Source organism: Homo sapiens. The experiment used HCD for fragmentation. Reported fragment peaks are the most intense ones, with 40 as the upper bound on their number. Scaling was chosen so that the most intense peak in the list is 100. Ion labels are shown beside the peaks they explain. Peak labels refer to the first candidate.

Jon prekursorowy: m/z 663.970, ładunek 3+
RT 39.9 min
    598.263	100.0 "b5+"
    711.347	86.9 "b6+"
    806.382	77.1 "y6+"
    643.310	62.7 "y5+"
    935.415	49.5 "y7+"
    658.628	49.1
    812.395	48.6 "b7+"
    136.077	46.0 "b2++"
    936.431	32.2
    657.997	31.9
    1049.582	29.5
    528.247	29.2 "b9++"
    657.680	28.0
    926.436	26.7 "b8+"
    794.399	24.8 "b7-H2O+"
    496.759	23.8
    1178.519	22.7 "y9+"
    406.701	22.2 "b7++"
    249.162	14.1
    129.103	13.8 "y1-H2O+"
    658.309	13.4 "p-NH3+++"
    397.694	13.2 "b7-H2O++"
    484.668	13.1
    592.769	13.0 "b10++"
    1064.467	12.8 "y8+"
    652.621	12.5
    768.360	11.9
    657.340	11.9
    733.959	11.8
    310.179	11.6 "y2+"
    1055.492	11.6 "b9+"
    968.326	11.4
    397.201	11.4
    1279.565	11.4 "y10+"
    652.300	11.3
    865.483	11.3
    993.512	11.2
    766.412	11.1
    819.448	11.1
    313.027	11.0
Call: RNPDDITNEEYGEFYK (confidence 0.99)
Modified residues: none
Molecular formula: C87H124N22O32
Theoretical neutral mass: 1988.8752 Da
Intensity explained: 66%
Cleavages seen: 9 of 15
Source protein: Heat shock protein HSP 90-alpha (HSP90AA1, P07900)
Position in protein: 299-314
Species: Homo sapiens